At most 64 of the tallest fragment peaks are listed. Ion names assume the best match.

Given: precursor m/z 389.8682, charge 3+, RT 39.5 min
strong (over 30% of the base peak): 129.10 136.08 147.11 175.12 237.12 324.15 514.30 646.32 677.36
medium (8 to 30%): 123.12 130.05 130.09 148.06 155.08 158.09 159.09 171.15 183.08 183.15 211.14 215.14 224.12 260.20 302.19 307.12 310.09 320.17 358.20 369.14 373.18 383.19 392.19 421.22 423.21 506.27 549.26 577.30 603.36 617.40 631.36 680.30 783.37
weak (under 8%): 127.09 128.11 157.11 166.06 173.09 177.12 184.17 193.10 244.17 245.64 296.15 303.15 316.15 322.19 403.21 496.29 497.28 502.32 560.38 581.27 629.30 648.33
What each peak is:
175.12: y1
549.26: y5
646.32: y6
783.37: y7
392.19: y7++
157.11: y1-H2O
158.09: y1-NH3
629.30: y6-NH3
383.19: y7-H2O++
171.15: a2
423.21: int. VWH
159.09: W immonium
Peptide: VVWHPSGTER
Chance of being right: 90%
Mods: none
Elemental formula: C52H78N16O15
Calculated monoisotopic mass: 1166.5833 Da
Error: -0.4 ppm
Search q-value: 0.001

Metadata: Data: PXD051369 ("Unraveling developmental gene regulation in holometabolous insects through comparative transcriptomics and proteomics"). Derived from Bombyx mori. Enzymatic digestion was performed using trypsin. Mass spectrometer: Orbitrap Exploris 480. Fragmentation method: HCD.